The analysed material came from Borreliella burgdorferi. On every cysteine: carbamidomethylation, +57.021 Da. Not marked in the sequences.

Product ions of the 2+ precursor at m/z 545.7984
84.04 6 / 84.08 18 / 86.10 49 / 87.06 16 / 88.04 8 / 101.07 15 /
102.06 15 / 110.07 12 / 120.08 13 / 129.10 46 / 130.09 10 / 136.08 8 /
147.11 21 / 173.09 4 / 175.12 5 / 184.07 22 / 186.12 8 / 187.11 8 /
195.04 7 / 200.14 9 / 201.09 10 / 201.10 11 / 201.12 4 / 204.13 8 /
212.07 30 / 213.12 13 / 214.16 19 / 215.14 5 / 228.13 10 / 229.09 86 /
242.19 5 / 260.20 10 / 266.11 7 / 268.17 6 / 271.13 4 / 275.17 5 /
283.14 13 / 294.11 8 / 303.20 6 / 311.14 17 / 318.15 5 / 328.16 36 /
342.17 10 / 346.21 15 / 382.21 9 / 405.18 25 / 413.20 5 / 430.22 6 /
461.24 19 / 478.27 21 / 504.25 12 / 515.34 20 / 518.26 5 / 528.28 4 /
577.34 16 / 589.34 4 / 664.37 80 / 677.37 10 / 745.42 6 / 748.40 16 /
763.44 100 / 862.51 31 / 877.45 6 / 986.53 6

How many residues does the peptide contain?
10 residues.

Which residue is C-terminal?
Lysine, i.e. K.

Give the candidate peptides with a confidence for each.
(ac)-ADVVSLVM(ox)AK - 90%

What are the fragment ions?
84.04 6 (?) / 84.08 18 (imm. K-NH3) / 86.10 49 (imm. L/I) / 87.06 16 (?) / 88.04 8 (imm. D) / 101.07 15 (?) /
102.06 15 (?) / 110.07 12 (?) / 120.08 13 (?) / 129.10 46 (y1-H2O) / 130.09 10 (y1-NH3) / 136.08 8 (?) /
147.11 21 (y1) / 173.09 4 (?) / 175.12 5 (?) / 184.07 22 (?) / 186.12 8 (?) / 187.11 8 (?) /
195.04 7 (?) / 200.14 9 (y2-H2O) / 201.09 10 (a2) / 201.10 11 (?) / 201.12 4 (y2-NH3) / 204.13 8 (?) /
212.07 30 (?) / 213.12 13 (?) / 214.16 19 (?) / 215.14 5 (?) / 228.13 10 (?) / 229.09 86 (?) /
242.19 5 (?) / 260.20 10 (?) / 266.11 7 (?) / 268.17 6 (?) / 271.13 4 (?) / 275.17 5 (?) /
283.14 13 (?) / 294.11 8 (?) / 303.20 6 (?) / 311.14 17 (?) / 318.15 5 (internal-VM(ox)A) / 328.16 36 (?) /
342.17 10 (?) / 346.21 15 (?) / 382.21 9 (?) / 405.18 25 (?) / 413.20 5 (?) / 430.22 6 (?) /
461.24 19 (?) / 478.27 21 (?) / 504.25 12 (?) / 515.34 20 (?) / 518.26 5 (?) / 528.28 4 (?) /
577.34 16 (y5) / 589.34 4 (?) / 664.37 80 (y6) / 677.37 10 (?) / 745.42 6 (y7-H2O) / 748.40 16 (?) /
763.44 100 (y7) / 862.51 31 (y8) / 877.45 6 (?) / 986.53 6 (?)